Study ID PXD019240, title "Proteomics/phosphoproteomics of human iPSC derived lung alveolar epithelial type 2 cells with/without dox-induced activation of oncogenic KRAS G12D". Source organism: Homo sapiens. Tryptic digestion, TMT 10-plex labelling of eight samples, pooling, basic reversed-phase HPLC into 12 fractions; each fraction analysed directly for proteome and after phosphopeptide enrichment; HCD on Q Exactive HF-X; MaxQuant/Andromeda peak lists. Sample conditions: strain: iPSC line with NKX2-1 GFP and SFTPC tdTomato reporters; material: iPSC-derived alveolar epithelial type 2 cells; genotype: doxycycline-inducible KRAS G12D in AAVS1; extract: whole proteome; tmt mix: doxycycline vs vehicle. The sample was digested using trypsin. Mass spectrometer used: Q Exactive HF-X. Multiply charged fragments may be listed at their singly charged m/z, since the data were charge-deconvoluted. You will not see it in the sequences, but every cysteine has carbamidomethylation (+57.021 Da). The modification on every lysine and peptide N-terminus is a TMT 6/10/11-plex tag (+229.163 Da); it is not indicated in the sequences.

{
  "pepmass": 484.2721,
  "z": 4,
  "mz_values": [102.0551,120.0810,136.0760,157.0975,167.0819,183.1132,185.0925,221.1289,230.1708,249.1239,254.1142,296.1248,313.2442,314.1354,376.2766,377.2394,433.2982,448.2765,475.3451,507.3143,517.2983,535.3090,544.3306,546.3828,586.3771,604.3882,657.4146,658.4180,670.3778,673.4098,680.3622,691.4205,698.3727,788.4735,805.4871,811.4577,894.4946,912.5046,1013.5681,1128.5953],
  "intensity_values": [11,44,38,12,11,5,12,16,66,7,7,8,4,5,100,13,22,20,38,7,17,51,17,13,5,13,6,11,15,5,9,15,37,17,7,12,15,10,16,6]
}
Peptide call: FASYLTFSPSEVK - secure, 99%
Error: -0.5 ppm
Share of listed intensity explained: 85%
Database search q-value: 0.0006
Species: Homo sapiens
Neutral mass: 1933.059 Da
Annotated peaks: 376.2766 [y1]; 230.1708 [intact tag]; 535.3090 [b3]; 120.0810 [imm. F]; 475.3451 [y2]; 136.0760 [imm. Y]; 698.3727 [b4]; 448.2765 [b2]; 788.4735 [y5]; 517.2983 [b3-H2O]; 221.1289 [int. TF-CO]; 691.4205 [y4]; 670.3778 [a4]; 894.4946 [b6-H2O]; 377.2394 [b1]; 604.3882 [y3]; 811.4577 [b5]; 185.0925 [int. SP]; 157.0975 [int. SP-CO]; 102.0551 [imm. E]; 167.0819 [int. SP-H2O]; 912.5046 [b6]; 680.3622 [b4-H2O]; 296.1248 [int. PSE-H2O]; 249.1239 [int. TF]; 507.3143 [a3]; 1128.5953 [b8-H2O]; 314.1354 [int. PSE]; 586.3771 [y3-H2O]; 673.4098 [y4-H2O]